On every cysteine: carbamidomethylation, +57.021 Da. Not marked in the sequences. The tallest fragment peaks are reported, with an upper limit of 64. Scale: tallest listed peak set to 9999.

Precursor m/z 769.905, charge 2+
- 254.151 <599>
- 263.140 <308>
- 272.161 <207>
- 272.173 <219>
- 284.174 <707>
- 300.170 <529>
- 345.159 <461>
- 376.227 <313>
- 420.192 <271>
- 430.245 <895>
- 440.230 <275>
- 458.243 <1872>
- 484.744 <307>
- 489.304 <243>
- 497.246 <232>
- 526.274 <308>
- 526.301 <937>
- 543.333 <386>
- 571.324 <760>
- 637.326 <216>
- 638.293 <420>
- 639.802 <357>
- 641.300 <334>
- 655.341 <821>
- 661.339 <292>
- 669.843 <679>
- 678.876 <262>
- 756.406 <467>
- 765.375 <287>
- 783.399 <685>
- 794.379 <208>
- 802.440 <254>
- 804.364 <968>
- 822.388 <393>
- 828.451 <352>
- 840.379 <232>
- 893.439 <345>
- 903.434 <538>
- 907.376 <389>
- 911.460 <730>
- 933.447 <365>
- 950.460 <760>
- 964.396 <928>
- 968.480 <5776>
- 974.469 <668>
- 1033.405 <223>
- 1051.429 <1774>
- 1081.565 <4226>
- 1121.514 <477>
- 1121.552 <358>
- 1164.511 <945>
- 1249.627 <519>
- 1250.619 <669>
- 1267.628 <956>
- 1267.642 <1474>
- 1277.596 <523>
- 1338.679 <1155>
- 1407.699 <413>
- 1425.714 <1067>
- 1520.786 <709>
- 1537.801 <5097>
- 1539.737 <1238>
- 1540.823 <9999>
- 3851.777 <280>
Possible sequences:
1) LSAWLGQQEELHK - 99%
Modified residues: none; Elemental formula: C69H107N19O21; Theoretical neutral mass: 1537.7889 Da; Share of listed intensity explained: 45%; Bond coverage: 10 of 12; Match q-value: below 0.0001; Neutral mass: 1537.795 Da; Residues whose order the peaks leave open: E10-L11, H12-K13
Annotated peaks:
m/z 254.15: b3-H2O
m/z 272.16: b3
m/z 272.17: int(WL-CO)
m/z 284.17: y2
m/z 300.17: int(WL)
m/z 430.25: a4
m/z 440.23: b4-H2O
m/z 458.24: b4
m/z 484.74: y8(2+)
m/z 526.30: y4
m/z 543.33: a5
m/z 571.32: b5
m/z 637.33: y5-H2O
m/z 655.34: y5
m/z 669.84: y11(2+)
m/z 756.41: b7
m/z 783.40: y6
m/z 911.46: y7
m/z 968.48: y8
m/z 1081.57: y9
m/z 1249.63: y10-H2O
m/z 1250.62: y10-NH3
m/z 1267.64: y10
m/z 1338.68: y11
m/z 1407.70: y12-H2O
m/z 1425.71: y12

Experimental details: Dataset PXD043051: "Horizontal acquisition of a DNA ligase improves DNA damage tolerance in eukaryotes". Species of origin: Adineta vaga. Experimental condition: material: whole animal soluble protein extract. Proteins were subjected to digestion with trypsin. The mass spectrometer was timsTOF Pro.